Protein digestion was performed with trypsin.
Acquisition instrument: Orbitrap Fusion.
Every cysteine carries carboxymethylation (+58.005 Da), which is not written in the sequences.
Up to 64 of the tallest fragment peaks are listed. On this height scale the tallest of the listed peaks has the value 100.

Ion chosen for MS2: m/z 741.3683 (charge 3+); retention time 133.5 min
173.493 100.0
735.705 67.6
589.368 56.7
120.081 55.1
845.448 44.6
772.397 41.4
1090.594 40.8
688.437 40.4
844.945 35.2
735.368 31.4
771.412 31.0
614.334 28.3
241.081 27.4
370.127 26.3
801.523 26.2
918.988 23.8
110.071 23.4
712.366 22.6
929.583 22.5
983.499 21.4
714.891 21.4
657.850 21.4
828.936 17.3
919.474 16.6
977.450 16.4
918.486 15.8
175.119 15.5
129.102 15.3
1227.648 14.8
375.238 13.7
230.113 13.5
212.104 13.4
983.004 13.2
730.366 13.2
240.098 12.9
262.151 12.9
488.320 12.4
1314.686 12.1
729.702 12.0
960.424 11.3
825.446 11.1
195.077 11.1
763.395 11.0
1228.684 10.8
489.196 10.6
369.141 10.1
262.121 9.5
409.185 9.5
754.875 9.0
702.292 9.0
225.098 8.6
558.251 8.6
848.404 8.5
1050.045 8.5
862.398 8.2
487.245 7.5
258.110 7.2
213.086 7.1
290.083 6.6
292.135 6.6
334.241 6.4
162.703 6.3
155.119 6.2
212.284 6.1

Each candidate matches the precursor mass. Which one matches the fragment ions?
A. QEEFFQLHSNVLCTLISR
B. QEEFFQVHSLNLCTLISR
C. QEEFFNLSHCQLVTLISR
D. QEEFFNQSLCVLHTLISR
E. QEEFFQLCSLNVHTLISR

It's C: QEEFFNLSHCQLVTLISR.

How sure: 0.99
Peak annotations: 110.071 H immonium; 120.081 F immonium; 175.119 y1; 225.098 SH internal; 230.113 a2; 240.098 b2-18; 241.081 b2-17; 258.110 b2; 262.121 FN internal; 262.151 y2; 290.083 CQ internal; 369.141 b3-18; 370.127 b3-17; 375.238 y3; 409.185 FFN internal; 488.320 y4; 558.251 b9-17^2; 589.368 y5; 614.334 y10^2; 657.850 y11^2; 688.437 y6; 702.292 b11-18^2; 735.368 parent-18^3; 735.705 parent-18^3 iso1; 771.412 y13^2; 801.523 y7; 844.945 y14^2; 845.448 y14^2 iso1; 918.486 y15^2; 918.988 y15^2 iso1; 929.583 y8; 977.450 b8-18; 983.004 y16^2; 983.499 y16^2 iso1; 1090.594 y9; 1227.648 y10; 1314.686 y11